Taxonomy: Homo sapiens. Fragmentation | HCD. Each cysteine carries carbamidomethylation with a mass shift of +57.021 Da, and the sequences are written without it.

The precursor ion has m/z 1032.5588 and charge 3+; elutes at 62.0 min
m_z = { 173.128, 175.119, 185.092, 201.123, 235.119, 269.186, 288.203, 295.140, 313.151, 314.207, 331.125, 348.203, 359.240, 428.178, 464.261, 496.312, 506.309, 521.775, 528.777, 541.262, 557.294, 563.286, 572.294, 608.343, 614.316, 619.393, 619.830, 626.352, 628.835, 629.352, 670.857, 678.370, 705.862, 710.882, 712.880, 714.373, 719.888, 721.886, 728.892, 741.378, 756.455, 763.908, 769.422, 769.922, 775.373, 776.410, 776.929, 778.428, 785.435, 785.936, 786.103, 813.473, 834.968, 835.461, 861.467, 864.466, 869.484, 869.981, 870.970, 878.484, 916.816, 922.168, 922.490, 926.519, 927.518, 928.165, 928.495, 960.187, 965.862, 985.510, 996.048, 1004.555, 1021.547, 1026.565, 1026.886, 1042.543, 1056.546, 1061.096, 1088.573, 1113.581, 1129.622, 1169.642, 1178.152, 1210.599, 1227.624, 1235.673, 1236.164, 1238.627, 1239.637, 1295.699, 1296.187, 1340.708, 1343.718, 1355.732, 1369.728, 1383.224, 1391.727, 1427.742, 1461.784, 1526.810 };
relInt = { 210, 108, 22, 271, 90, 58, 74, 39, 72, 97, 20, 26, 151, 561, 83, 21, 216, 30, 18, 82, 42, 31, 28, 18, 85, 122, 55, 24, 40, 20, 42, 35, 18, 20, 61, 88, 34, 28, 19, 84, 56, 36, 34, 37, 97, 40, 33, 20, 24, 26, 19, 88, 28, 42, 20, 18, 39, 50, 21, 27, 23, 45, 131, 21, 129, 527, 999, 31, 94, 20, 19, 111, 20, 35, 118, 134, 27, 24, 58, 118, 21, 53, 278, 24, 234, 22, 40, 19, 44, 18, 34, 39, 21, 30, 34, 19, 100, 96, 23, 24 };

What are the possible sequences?
SLLPSQDPHLPLASLVSINADNGHLFALR (firm)

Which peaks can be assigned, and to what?
a2 at 173.13; y1 at 175.12; internal PS at 185.09; b2 at 201.12; internal PH at 235.12; y2 at 288.20; internal PSQ-H2O at 295.14; internal PSQ at 313.15; b3 at 314.21; internal SQD at 331.13; internal PHL at 348.20; y3 at 359.24; internal PSQD at 428.18; y8++ at 464.26; y4 at 506.31; y9++ at 521.78; y10++ at 557.29; b6-H2O at 608.34; y11++ at 614.32; y5 at 619.39; b6 at 626.35; y12++ at 670.86; y13-NH3++ at 705.86; y13++ at 714.37; b14-H2O++ at 719.89; b14++ at 728.89; b7 at 741.38; y6 at 756.46; y14++ at 763.91; b15-NH3++ at 776.93; b15++ at 785.44; b15++ iso1 at 785.94; y7 at 813.47; b16++ at 834.97; b17-H2O++ at 869.48; b17-H2O++ iso1 at 869.98; b17++ at 878.48; b18-NH3++ at 926.52; y8 at 927.52; y26+++ at 928.17; y26+++ iso1 at 928.50; y19-NH3++ at 996.05; y19++ at 1004.56; prec-H2O+++ at 1026.57; prec-NH3+++ at 1026.89; y9 at 1042.54; y20++ at 1061.10; b10 at 1088.57; y10 at 1113.58; y21++ at 1129.62; y22-NH3++ at 1169.64; y22++ at 1178.15; y11-NH3 at 1210.60; y11 at 1227.62; y23++ at 1235.67; y23++ iso1 at 1236.16; y12 at 1340.71; y26-NH3++ at 1383.22; y26++ at 1391.73; y13 at 1427.74; y14 at 1526.81